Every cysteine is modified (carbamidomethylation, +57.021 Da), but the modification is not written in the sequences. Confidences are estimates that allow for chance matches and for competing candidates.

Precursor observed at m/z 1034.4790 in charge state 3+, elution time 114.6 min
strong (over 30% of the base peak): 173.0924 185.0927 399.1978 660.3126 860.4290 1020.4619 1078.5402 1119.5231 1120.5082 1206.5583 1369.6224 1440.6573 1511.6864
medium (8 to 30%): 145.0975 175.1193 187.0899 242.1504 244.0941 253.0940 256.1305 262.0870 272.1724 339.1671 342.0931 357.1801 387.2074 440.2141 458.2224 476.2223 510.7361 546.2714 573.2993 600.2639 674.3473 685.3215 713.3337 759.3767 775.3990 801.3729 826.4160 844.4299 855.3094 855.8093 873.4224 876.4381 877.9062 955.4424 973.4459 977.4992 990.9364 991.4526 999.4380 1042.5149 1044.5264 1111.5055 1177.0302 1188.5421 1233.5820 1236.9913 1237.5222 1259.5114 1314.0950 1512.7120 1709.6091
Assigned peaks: 399.1978 = y3, 546.2714 = y4, 660.3126 = y5, 759.3767 = y6, 860.4290 = y7, 1020.4619 = y8, 510.7361 = y8++, 1119.5231 = y9, 1206.5583 = y10, 1369.6224 = y11, 685.3215 = y11++, 1440.6573 = y12, 1511.6864 = y13, 877.9062 = y15++, 999.4380 = y17++, 1120.5082 = y19++, 1177.0302 = y20++, 1233.5820 = y21++, 173.0924 = b2, 1188.5421 = y10-H2O, 990.9364 = y17-NH3++, 1111.5055 = y19-H2O++, 256.1305 = b3-H2O, 357.1801 = b4-H2O, 458.2224 = b5-H2O, 844.4299 = b8-H2O, 145.0975 = a2, 242.1504 = int(LQ), 244.0941 = int(QD), 253.0940 = int(HD), 262.0870 = int(TC), 387.2074 = int(CLL)
Ranking: {"TATTTCLLELQDNEAAYSVCTVNFHDK": 0.99}
Mods: only the fixed ones
Formula: C131H205N35O48S2
Monoisotopic mass: 3100.4118 Da
Precursor mass error: +1.1 ppm
Bonds covered: 17 of 26
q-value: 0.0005
Observed mass: 3100.415 Da
Order not shown by the fragments: T1-A2, T3-C6, E9-L10, Q11-D12, N13-E14, H25-K27

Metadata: Sample source (organism): Arabidopsis thaliana. Proteolysis was carried out with trypsin.